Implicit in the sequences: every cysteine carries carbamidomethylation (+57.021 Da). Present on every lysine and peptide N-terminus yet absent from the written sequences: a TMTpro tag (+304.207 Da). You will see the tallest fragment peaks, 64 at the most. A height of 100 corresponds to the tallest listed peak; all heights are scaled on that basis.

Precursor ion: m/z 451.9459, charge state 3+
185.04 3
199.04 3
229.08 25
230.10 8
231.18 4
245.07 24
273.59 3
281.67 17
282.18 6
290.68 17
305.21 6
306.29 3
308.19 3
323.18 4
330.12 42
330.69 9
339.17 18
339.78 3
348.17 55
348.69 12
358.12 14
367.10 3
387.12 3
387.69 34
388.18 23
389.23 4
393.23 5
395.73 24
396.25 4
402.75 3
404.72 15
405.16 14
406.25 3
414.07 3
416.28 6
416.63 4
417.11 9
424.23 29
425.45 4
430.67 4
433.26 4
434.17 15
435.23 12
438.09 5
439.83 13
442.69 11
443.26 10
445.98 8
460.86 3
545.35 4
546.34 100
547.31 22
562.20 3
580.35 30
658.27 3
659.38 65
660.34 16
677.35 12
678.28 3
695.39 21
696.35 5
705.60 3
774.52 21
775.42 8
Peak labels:
290.68  y2++
330.12  b4++
348.17  a1 or y3++
387.69  b5++
395.73  y4-H2O++
404.72  y4++
443.26  b6-H2O++
445.98  precursor-H2O+++
546.34  b3
547.31  b3 iso1
580.35  y2
659.38  b4
660.34  b4 iso1
677.35  y3-H2O
678.28  y3-H2O iso1
695.39  y3
696.35  y3 iso1
774.52  b5
775.42  b5 iso1
Assignment: AGILDEK
Conf.: likely, 75%
Runners-up: AGLLDEK (unlikely, 15%)
These differ only by I and L, which have the same mass.

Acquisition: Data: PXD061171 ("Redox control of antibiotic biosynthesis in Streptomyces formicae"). The analysed material came from Streptomyces formicae. Recorded for this sample: material: whole-cell biomass; medium: SFM agar; time: 5 days growth. Protease used: trypsin. Acquisition: CID on Orbitrap Eclipse. Low-resolution MS/MS; allow 0.5 m/z on fragment masses.